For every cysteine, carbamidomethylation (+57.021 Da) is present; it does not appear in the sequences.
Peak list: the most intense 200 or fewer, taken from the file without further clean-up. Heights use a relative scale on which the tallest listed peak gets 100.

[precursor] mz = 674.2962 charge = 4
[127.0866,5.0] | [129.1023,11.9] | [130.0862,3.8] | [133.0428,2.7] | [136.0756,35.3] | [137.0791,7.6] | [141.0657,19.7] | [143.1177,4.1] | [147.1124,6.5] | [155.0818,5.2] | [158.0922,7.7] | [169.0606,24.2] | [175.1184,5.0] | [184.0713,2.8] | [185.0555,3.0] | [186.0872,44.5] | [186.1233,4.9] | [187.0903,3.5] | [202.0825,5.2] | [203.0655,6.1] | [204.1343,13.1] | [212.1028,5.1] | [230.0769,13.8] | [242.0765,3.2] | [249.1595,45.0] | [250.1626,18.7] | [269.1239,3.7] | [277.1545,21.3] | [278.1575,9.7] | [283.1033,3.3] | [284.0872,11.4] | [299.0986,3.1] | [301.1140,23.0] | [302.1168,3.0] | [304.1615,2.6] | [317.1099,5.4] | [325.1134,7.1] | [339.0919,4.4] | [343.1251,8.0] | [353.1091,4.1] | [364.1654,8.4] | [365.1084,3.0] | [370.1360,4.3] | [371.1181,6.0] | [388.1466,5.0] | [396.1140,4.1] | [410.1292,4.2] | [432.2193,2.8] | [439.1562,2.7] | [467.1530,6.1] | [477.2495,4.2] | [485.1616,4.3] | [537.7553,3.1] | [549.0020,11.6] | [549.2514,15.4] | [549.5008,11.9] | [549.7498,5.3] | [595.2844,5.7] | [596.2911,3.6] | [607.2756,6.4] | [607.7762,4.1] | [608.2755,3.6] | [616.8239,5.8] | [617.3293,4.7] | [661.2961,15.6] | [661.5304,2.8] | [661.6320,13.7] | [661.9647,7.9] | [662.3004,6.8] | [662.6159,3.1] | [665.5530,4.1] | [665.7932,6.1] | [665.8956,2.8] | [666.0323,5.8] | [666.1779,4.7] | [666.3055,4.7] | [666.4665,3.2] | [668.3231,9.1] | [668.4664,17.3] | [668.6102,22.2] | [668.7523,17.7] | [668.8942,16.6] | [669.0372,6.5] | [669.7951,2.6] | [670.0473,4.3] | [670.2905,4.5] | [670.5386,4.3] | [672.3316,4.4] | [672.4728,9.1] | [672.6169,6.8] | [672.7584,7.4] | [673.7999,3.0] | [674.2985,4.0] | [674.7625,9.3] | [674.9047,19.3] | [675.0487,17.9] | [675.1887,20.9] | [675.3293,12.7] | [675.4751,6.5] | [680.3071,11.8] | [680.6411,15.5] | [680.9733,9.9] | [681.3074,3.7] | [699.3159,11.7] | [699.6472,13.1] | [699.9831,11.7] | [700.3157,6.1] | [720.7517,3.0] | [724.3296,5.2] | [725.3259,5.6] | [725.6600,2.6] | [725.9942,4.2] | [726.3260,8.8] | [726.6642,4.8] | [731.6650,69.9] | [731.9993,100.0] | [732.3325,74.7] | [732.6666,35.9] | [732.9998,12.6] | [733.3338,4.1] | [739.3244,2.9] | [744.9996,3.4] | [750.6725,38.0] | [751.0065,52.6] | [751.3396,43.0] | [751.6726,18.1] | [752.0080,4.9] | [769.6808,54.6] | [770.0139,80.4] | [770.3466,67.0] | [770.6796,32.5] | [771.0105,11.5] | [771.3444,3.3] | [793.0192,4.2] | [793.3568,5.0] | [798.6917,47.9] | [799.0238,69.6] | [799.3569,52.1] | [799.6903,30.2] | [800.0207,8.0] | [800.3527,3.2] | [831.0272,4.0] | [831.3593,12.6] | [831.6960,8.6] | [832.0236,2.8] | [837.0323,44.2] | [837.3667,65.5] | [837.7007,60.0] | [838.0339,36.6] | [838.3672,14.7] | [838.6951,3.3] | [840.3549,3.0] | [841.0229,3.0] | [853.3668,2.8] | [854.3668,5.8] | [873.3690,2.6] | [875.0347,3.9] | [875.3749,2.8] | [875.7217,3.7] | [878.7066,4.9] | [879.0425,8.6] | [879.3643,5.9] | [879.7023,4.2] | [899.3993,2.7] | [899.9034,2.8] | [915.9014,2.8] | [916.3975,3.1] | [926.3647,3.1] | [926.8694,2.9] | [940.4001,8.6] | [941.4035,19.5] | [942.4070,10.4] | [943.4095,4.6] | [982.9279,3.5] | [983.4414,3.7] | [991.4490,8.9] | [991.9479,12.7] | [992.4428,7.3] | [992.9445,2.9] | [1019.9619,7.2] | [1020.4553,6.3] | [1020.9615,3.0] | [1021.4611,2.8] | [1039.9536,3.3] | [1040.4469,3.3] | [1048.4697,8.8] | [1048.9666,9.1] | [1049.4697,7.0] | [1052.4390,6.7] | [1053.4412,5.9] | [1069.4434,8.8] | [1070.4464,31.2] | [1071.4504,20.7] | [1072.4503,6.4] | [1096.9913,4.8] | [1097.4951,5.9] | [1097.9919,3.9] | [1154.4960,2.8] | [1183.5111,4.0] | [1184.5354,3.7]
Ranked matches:
1) ANDSGGPGGPSPSERDRQYCELCGK (confidence 0.99)
Matched intensity: 66% | From protein: Egl nine homolog 1 (EGLN1, Q9GZT9) | Organism: Homo sapiens | Measured neutral mass: 2693.156 Da
Assignments:
127.0866 → int(GP-CO)
129.1023 → y1-H2O
130.0862 → y1-NH3
133.0428 → C(cam) immonium
136.0756 → Y immonium
137.0791 → Y immonium 13C
147.1124 → y1
155.0818 → int(GP)
158.0922 → a2
169.0606 → b2-NH3
184.0713 → int(SGG-H2O)
185.0555 → int(DS-H2O)
186.0872 → b2
186.1233 → y2-H2O
187.0903 → b2 13C
202.0825 → int(SGG)
203.0655 → int(DS)
204.1343 → y2
212.1028 → int(GGP)
230.0769 → int(ND)
269.1239 → int(GGPG)
283.1033 → b3-H2O
284.0872 → b3-NH3
299.0986 → int(NDS-H2O)
301.1140 → b3
302.1168 → b3 13C
317.1099 → int(NDS)
364.1654 → y3
370.1360 → b4-H2O
371.1181 → b4-NH3
388.1466 → b4
477.2495 → y4
485.1616 → b6-NH3
607.2756 → y9++
607.7762 → y9++ 13C
608.2755 → y9++ 13C2
661.2961 → y16+++
661.6320 → y16+++ 13C
661.9647 → y16+++ 13C2
662.3004 → y16+++ 13C3
669.7951 → parent-H2O++++
670.0473 → parent-H2O++++ 13C
674.2985 → parent++++
680.3071 → y17+++
680.6411 → y17+++ 13C
680.9733 → y17+++ 13C2
681.3074 → y17+++ 13C3
699.3159 → y18+++
699.6472 → y18+++ 13C
699.9831 → y18+++ 13C2
700.3157 → y18+++ 13C3
731.6650 → y19+++
731.9993 → y19+++ 13C
732.3325 → y19+++ 13C2
732.6666 → y19+++ 13C3
750.6725 → y20+++
751.0065 → y20+++ 13C
751.3396 → y20+++ 13C2
751.6726 → y20+++ 13C3
769.6808 → y21+++
770.0139 → y21+++ 13C
770.3466 → y21+++ 13C2
770.6796 → y21+++ 13C3
798.6917 → y22+++
799.0238 → y22+++ 13C
799.3569 → y22+++ 13C2
799.6903 → y22+++ 13C3
837.0323 → y23+++
837.3667 → y23+++ 13C
837.7007 → y23+++ 13C2
838.0339 → y23+++ 13C3
879.3643 → b11-H2O
899.3993 → y14++
899.9034 → y14++ 13C
982.9279 → y16-NH3++
991.4490 → y16++
991.9479 → y16++ 13C
992.4428 → y16++ 13C2
992.9445 → y16++ 13C3
1019.9619 → y17++
1020.4553 → y17++ 13C
1020.9615 → y17++ 13C2
1021.4611 → y17++ 13C3
1039.9536 → y18-NH3++
1040.4469 → y18-NH3++ 13C
1048.4697 → y18++
1048.9666 → y18++ 13C
1049.4697 → y18++ 13C2
1096.9913 → y19++
1097.4951 → y19++ 13C
1097.9919 → y19++ 13C2

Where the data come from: Source species: Homo sapiens. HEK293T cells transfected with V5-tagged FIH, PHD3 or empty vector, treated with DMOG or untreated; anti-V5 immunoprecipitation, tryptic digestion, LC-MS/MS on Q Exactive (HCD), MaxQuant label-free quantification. Conditions of this sample: strain: HEK293T; medium: DMEM with 10% fetal calf serum and 2 mM glutamine; method: Q Exactive, HCD, label-free. Digestion: trypsin. Fragmentation method: HCD.